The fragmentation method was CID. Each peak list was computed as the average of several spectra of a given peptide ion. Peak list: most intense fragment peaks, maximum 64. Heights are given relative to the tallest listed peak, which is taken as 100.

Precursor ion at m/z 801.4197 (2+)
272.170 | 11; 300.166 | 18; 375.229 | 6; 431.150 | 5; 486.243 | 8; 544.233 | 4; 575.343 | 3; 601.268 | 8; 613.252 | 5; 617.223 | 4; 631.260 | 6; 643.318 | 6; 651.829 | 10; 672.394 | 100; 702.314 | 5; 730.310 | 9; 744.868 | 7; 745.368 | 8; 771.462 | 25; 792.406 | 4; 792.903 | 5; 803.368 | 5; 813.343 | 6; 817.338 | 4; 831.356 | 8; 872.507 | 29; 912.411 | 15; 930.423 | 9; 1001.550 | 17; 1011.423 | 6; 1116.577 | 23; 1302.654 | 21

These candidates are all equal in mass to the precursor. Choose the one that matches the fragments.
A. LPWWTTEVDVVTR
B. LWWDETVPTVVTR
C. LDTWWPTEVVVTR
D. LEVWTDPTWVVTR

It is B, LWWDETVPTVVTR.

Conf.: confident, 99%
Identified fragments: 272.170 = a2; 300.166 = b2; 375.229 = y3; 431.150 = int. WDE; 486.243 = b3; 575.343 = y5; 601.268 = b4; 617.223 = int. WWDE; 643.318 = y11-NH3²⁺; 651.829 = y11²⁺; 672.394 = y6; 702.314 = a5; 730.310 = b5; 744.868 = y12²⁺; 745.368 = y12²⁺ isotope; 771.462 = y7; 792.406 = p-H2O²⁺; 792.903 = p-NH3²⁺; 803.368 = a6; 813.343 = b6-H2O; 831.356 = b6; 872.507 = y8; 912.411 = b7-H2O; 930.423 = b7; 1001.550 = y9; 1116.577 = y10; 1302.654 = y11